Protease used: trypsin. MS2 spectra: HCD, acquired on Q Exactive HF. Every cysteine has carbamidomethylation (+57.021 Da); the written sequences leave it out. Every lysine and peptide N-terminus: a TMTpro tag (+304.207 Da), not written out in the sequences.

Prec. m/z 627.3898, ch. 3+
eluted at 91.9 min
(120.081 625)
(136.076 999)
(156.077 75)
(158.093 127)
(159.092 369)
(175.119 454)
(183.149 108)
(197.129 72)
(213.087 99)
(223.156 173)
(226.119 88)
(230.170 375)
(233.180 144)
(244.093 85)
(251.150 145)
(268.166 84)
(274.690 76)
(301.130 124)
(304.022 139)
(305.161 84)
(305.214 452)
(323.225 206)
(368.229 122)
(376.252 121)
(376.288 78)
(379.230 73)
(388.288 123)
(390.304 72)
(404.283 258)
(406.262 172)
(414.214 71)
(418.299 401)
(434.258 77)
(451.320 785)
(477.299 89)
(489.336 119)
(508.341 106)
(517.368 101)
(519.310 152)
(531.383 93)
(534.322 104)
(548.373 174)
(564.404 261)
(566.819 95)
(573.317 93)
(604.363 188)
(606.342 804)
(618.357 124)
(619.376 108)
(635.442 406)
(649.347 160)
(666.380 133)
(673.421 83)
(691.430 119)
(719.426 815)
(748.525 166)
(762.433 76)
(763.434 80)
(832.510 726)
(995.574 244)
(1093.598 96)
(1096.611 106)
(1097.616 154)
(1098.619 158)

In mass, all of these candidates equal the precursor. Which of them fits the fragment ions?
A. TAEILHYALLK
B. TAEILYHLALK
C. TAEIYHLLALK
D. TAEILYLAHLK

TAEILYHLALK, option B. Matched b and y ion counts: 9 for A, 11 for B, 9 for C and 8 for D.

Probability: 0.99
Fragment ions:
Y immonium: 136.08
internal HL-CO: 223.16
internal HL: 251.15
internal YH: 301.13
cleaved tag: 305.21
b1: 406.26
internal LYH: 414.21
y1: 451.32
b2: 477.30
y2: 564.40
b7²⁺: 566.82
b3: 606.34
y3: 635.44
a4: 691.43
b4: 719.43
y4: 748.53
b5: 832.51
b6: 995.57